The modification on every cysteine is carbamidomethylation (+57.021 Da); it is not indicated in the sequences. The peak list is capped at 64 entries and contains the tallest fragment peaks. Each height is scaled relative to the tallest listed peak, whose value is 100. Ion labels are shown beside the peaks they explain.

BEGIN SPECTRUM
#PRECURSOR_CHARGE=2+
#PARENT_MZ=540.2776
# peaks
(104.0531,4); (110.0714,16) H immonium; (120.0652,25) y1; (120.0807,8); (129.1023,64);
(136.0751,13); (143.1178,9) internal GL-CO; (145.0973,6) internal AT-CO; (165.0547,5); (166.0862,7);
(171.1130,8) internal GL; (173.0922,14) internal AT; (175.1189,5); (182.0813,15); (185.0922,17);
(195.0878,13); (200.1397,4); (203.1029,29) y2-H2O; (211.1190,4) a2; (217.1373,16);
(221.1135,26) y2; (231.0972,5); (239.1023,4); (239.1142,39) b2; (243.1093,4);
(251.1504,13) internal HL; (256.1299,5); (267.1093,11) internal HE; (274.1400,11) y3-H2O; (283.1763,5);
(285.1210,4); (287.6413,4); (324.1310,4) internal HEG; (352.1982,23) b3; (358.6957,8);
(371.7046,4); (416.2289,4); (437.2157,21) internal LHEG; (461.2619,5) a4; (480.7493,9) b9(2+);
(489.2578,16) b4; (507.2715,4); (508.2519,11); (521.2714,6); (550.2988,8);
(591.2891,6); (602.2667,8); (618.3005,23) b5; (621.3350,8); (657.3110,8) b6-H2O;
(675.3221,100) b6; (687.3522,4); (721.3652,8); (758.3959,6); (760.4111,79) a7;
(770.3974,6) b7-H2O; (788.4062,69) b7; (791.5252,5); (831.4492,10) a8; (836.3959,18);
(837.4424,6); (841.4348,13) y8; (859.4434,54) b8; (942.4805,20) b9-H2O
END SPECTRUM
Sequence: THLHEGLATT
Match confidence: very high, 99%
PTMs: none | Theoretical neutral mass: 1078.5407 Da | Bond coverage: 8 of 9 | Neutral mass: 1078.541 Da

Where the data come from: The analysed material came from Caenorhabditis elegans. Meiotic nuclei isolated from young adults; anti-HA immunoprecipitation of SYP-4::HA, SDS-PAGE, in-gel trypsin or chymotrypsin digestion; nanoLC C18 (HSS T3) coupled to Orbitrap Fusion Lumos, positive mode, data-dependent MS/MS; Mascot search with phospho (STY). Recorded for this sample: strain: syp-4::ha(ie29); gfp::cosa-1(meIs8); genotype: HA-tagged SYP-4, GFP-tagged COSA-1; material: meiotic nuclei from germline; time: young adult (48 hours after L1); medium: peptone-enriched nematode growth medium with E. coli OP50; treatment: bait: anti-HA antibody (SYP-4::HA); extract: anti-HA immunoprecipitation, in-gel digestion. Digestion was done with chymotrypsin.